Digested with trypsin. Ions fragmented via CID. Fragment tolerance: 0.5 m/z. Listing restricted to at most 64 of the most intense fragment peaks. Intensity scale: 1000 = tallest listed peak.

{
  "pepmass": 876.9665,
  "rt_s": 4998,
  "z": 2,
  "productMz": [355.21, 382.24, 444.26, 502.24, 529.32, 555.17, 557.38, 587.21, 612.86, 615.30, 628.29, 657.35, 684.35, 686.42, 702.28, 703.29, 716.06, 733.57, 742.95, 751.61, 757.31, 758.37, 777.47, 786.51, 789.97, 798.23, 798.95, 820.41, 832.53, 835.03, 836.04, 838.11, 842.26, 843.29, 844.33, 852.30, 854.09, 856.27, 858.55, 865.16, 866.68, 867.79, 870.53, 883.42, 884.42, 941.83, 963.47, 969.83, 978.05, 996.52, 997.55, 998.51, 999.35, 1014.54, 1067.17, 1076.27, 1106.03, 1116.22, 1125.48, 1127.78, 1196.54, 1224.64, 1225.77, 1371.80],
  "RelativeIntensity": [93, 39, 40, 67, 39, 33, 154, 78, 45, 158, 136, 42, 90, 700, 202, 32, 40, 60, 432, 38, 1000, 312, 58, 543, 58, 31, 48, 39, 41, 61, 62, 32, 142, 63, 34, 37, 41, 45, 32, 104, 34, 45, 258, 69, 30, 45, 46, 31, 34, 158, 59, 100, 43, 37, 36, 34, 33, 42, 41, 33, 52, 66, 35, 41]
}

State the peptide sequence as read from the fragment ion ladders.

For precursor m/z 876.9665 and charge 2+: neutral mass 1751.918 Da.

The y-ion series, read from the C-terminus, with a start of 19.018 (water plus a proton):
y ion 382.24: +363.22 = an unresolved gap
y ion 657.35: +275.11 = a gap consistent with C(+57.02) + D, or F + Q, or M(+15.99) + Q
y ion 786.51: +129.16 = E
y ion 883.42: +96.91 = P
y ion 996.52: +113.10 = L/I
y ion 1125.48: +128.96 = E
y ion 1196.54: +71.06 = A
Taking the last y ion from MH+ leaves 556.39 = an unresolved gap

Series: b; read from: N-terminus; start: a proton (1.007):
b2 444.26: +443.25 = a gap consistent with D + V, or L/I + T, after taking off the terminal +229.16
b3 557.38: +113.12 = L/I
b4 628.29: +70.91 = A
b5 757.31: +129.02 = E
b6 870.53: +113.22 = L/I
b ion 1224.64: +354.11 = an unresolved gap
b ion 1371.80: +147.16 = F
Spacing between the final b ion and MH+ minus water: 363.12 = an unresolved gap

The complement of y 657.35 lies 128.06 from b 1224.64: Q

What the steps support is <443.25>LAELPEQF<363.22>; they leave the rest open. Each L may be isoleucine.

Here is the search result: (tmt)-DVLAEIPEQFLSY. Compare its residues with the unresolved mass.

443.25 Da is (tmt)-DV, whose residues add up to 443.258.
363.22 Da is LSY, whose residues add up to 363.179.
Total: 1751.918 Da calculated, 1751.918 Da from the precursor.

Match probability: 99%
Identified fragments:
757.31,b(5)
786.51,y(6)
758.37,b(5)+i
870.53,b(6)
996.52,y(8)
557.38,b(3)
628.29,b(4)
883.42,y(7)
1224.64,b(9)
997.55,y(8)+i
1196.54,y(10)
657.35,y(5)
1125.48,y(9)
1371.80,b(10)
444.26,b(2)
382.24,y(3)
1225.77,b(9)+i
884.42,y(7)+i